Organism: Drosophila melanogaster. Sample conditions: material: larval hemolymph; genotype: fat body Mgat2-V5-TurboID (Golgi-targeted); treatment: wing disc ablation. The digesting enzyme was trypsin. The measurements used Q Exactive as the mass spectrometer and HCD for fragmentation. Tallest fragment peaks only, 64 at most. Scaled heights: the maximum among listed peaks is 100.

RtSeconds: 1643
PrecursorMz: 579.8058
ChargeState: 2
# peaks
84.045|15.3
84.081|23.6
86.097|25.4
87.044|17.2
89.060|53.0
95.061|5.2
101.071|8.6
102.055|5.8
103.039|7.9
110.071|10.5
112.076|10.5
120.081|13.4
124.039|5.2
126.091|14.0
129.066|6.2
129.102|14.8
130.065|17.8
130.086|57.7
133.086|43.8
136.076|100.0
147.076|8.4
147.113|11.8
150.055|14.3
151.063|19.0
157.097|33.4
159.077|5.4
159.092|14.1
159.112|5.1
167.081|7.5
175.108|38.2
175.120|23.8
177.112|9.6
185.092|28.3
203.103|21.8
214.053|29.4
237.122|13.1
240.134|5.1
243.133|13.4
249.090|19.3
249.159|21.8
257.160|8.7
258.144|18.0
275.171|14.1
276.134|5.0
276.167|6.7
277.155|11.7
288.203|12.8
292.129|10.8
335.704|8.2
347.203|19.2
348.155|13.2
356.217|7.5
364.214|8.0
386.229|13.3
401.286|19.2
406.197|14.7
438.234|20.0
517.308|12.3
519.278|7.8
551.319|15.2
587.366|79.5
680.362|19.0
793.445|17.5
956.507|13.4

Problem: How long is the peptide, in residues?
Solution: Number of residues: 9.

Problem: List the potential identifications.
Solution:
1. TTYLELYQK - very strong, 99%

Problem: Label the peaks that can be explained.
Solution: 84.05 [imm(E-18)] | 84.08 [imm(K-17)] | 86.10 [imm(L/I)] | 101.07 [imm(Q)] | 102.06 [imm(E)] | 129.10 [y1-18] | 130.09 [y1-17] | 136.08 [imm(Y)] | 147.11 [y1] | 175.11 [a2] | 185.09 [b2-18] | 203.10 [b2] | 257.16 [y2-18] | 258.14 [y2-17] | 275.17 [y2] | 348.16 [b3-18] | 356.22 [int. LEL] | 406.20 [int. YLE] | 438.23 [y3] | 519.28 [int. YLEL] | 551.32 [y4] | 680.36 [y5] | 793.45 [y6] | 956.51 [y7]

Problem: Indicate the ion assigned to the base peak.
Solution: mz=136.076; ion=imm(Y); description=the immonium ion of tyrosine

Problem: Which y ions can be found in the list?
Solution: y1, y2, y3, y4, y5, y6 and y7.

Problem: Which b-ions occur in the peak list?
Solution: b2.